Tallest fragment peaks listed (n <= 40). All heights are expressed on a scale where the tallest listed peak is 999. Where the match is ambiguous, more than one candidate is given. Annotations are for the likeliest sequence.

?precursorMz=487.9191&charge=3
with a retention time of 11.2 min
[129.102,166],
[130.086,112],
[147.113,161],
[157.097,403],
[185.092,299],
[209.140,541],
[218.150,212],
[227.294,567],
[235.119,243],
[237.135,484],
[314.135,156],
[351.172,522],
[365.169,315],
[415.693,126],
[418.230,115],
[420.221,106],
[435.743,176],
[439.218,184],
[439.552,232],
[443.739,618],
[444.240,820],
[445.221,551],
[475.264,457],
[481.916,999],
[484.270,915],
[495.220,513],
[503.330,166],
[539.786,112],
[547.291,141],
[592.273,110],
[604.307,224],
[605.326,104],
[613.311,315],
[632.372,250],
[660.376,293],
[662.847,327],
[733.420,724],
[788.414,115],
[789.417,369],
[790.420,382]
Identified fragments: 481.916: precursor-H2O+++, 484.270: y8++, 733.420: y6+, 209.140: a2+, 495.220: b4+, 237.135: b2+, 475.264: y8-H2O++, 662.847: y11++, 365.169: b6++, 613.311: y10++, 632.372: y5+, 235.119: int PH, 604.307: y10-H2O++, 435.743: y7++, 503.330: y4+, 129.102: y1-H2O+, 147.113: y1+, 415.693: b7++, 539.786: y9-H2O++, 130.086: y1-NH3+, 592.273: b5+
Possible peptides:
* HVEEPHTETVRK - confident
Modified residues: none; Bonds covered: 8 of 11; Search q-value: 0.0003; Source protein: Alpha-2-macroglobulin (A2M, P01023); Residues: 722-733; Species: Homo sapiens; Specificity: one end was not made by the enzyme; Order not fixed by the main ion series: T9-R11

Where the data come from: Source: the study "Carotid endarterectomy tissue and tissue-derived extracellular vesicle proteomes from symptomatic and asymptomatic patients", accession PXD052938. The sample derives from Homo sapiens. The protein sample was treated with trypsin for digestion. Which instrument and fragmentation? Orbitrap Exploris 480 and HCD.